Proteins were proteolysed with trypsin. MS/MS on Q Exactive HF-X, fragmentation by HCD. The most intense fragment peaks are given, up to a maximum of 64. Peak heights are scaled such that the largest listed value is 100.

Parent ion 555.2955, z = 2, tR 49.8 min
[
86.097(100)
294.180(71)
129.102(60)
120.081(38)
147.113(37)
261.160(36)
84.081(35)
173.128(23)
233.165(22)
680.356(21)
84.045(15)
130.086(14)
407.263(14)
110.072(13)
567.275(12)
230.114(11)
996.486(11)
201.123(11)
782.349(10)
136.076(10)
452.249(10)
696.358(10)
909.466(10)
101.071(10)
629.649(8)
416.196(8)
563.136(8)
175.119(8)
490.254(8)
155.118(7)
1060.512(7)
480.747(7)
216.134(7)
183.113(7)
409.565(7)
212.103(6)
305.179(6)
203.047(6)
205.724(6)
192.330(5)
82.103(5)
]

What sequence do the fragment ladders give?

Taking the precursor at m/z 555.2955 with its charge of 2+, we get a neutral mass of 1108.576 Da.

y series, C-terminal residue first, counted from water plus a proton (19.018):
y1 147.113: +128.095 = K
y3 305.179: +158.066 = tentatively A + S, or G + T, order unknown
y4 452.249: +147.070 = F
y5 567.275: +115.026 = D
y6 680.356: +113.081 = L/I
y8 909.466: +229.110 = tentatively Q + T, order unknown
y9 996.486: +87.020 = S
Last y -> MH+ (whole peptide): 113.10 = L/I

These steps get as far as LS{229.110}LDF{158.066}K, leaving the gaps open. Mass does not tell L from I, so L stands for either.

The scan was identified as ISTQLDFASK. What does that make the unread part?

The gap of 229.110 is TQ, calculated 229.106.
The gap of 158.066 is AS, calculated 158.069.
Calculated mass 1108.576 Da; observed 1108.576 Da.

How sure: almost certain
Peak labels:
84.045: imm(Q-NH3)
84.081: imm(K-NH3)
86.097: imm(L/I)
101.071: imm(Q)
120.081: imm(F)
129.102: y1-H2O
130.086: y1-NH3
147.113: y1
173.128: a2
183.113: b2-H2O
201.123: b2
212.103: TQ-H2O internal
216.134: y2-H2O
230.114: TQ internal
305.179: y3
452.249: y4
567.275: y5
680.356: y6
909.466: y8
996.486: y9